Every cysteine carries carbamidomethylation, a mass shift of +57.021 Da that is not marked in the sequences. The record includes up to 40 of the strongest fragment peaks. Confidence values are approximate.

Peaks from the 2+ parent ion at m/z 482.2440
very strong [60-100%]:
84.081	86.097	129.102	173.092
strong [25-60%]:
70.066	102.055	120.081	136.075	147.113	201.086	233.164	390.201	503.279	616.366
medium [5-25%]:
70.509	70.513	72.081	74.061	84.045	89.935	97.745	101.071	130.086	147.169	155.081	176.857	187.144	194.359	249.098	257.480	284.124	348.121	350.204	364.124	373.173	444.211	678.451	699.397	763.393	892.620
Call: AEM[Oxidation]LLNEK, 0.99
Modifications: oxidation on M3
Molecular formula: C40H70N10O15S
Monoisotopic mass: 962.4743 Da
Precursor error: -0.9 ppm
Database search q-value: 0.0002
Measured neutral mass: 962.473 Da
Residues whose order the peaks leave open: A1-E2, N6-E7
Fragment matches: {"84.045": "imm(E-H2O)", "84.081": "imm(K-NH3)", "86.097": "imm(L/I)", "102.055": "imm(E)", "129.102": "y1-H2O", "130.086": "y1-NH3", "147.113": "y1", "173.092": "a2", "201.086": "b2", "284.124": "b3-CH4SO", "348.121": "b3", "373.173": "y3-NH3", "390.201": "y3", "503.279": "y4", "616.366": "y5", "699.397": "y6-CH4SO", "763.393": "y6"}

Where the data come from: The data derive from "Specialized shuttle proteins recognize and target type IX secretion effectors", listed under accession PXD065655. Origin (species): Flavobacterium johnsoniae. Conditions of this sample: strain: CJ1827 (streptomycin-resistant derivative of ATCC 17061); material: cell lysate; medium: Casitone Yeast Extract (CYE); extract: anti-GFP co-immunoprecipitation after DSSO cross-linking. The enzyme used for digestion was trypsin. Mass spectrometer: Q Exactive Plus. Note that fragments of known charge are reported as if singly charged.